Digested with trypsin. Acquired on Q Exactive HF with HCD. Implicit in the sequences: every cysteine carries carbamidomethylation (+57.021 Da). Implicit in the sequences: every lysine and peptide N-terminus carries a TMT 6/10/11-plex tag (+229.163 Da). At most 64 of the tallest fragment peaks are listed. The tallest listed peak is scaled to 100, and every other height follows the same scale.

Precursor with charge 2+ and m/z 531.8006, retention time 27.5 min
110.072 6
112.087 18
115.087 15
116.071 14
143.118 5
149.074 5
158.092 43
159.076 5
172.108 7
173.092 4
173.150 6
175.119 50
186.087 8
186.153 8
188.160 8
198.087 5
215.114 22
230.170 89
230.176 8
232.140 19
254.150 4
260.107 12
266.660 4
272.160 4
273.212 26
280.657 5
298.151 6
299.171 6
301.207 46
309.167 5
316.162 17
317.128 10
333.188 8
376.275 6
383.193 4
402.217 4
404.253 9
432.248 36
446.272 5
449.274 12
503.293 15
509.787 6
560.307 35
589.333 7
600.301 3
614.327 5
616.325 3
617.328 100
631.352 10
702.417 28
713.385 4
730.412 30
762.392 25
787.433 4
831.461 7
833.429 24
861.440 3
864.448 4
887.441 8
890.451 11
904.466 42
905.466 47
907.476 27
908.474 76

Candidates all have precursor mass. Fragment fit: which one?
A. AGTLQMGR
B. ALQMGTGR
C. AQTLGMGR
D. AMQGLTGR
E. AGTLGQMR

Option D, AMQGLTGR.

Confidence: 0.99
Marked peaks:
112.09: imm. R-NH3
158.09: y1-NH3
159.08: int TG
175.12: y1
186.09: int QG
215.11: y2-NH3
230.17: tag ion
232.14: y2
254.15: int GLT-H2O
260.11: int MQ
272.16: int GLT
273.21: a1
299.17: int QGL
301.21: b1
316.16: y3-NH3
317.13: int MQG
333.19: y3
404.25: a2
432.25: b2
446.27: y4
503.29: y5
560.31: b3
589.33: a4
600.30: b4-NH3
614.33: y6-NH3
617.33: b4
631.35: y6
702.42: a5
713.39: b5-NH3
730.41: b5
762.39: y7
831.46: b6